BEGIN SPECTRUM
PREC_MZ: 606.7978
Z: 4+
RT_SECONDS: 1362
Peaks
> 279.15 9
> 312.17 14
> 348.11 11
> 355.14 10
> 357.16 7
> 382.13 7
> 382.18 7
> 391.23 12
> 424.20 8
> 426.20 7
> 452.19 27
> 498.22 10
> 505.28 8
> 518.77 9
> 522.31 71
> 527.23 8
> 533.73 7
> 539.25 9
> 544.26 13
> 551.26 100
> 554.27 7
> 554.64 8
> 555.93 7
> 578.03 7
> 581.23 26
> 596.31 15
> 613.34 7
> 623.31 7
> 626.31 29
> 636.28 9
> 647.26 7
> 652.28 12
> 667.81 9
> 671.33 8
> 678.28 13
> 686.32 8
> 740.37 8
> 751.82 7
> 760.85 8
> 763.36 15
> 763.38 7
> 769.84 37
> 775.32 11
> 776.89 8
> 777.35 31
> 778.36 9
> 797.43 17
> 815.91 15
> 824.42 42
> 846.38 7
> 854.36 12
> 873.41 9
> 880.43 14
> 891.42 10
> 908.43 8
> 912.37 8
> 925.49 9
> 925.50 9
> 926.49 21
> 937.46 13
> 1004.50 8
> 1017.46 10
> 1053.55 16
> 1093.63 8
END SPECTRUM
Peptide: VPPPC[+57.0215]PEPSSVSHQQFQPLHR, fairly high
Modified residues: carbamidomethylation on C5
Molecular formula: C107H162N32O31S
Error: -7.6 ppm
Explained intensity: 48%
Bond coverage: 7 of 20
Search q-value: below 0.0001
Neutral mass: 2423.162 Da
Interpreted peaks: y4 522.31; y6 797.43; y7 925.49; y8 1053.55; y14++ 824.42; y16++ 937.46; b4 391.23; b5 551.26; b7 777.35; b13++ 686.32; y4-NH3 505.28; y8-NH3++ 518.77; y14-NH3++ 815.91; y15-NH3++ 880.43; internal PPC[+57.0215] 355.14; internal PPPC[+57.0215] 452.19; internal PPC[+57.0215]PE 581.23; internal PPPC[+57.0215]PE 678.28

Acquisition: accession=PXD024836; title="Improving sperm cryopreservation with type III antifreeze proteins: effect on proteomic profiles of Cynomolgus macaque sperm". The sample: organism: Macaca fascicularis; material: sperm. The peptides result from digestion with trypsin. Instrument | timsTOF Pro.